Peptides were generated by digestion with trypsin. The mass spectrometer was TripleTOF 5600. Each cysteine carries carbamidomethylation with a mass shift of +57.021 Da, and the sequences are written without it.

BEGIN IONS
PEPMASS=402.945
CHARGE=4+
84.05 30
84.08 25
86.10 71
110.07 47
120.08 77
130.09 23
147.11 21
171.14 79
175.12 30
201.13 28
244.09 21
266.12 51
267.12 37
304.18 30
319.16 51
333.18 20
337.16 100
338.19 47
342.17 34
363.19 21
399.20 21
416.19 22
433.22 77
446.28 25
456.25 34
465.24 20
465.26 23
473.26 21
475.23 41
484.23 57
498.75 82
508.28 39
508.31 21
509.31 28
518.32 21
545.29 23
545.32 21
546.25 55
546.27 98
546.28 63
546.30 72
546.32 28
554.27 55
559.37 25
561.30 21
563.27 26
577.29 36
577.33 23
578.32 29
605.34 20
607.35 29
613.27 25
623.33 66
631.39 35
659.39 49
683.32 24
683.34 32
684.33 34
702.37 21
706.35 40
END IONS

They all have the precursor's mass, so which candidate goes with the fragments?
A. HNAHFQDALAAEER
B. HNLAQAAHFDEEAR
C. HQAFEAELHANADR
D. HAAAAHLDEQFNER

C - HQAFEAELHANADR. Count of matched b and y ions: 1 for A, 2 for B, 11 for C and 1 for D.

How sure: 0.99
Peak labels: 86.10 = immonium L/I | 110.07 = immonium H | 120.08 = immonium F | 175.12 = y1 | 266.12 = b2 | 319.16 = b3-H2O | 337.16 = b3 | 342.17 = y6++ | 475.23 = y4 | 484.23 = b4 | 498.75 = y9++ | 546.27 = y5 | 554.27 = y10-H2O++ | 563.27 = y10++ | 613.27 = b5 | 683.32 = y6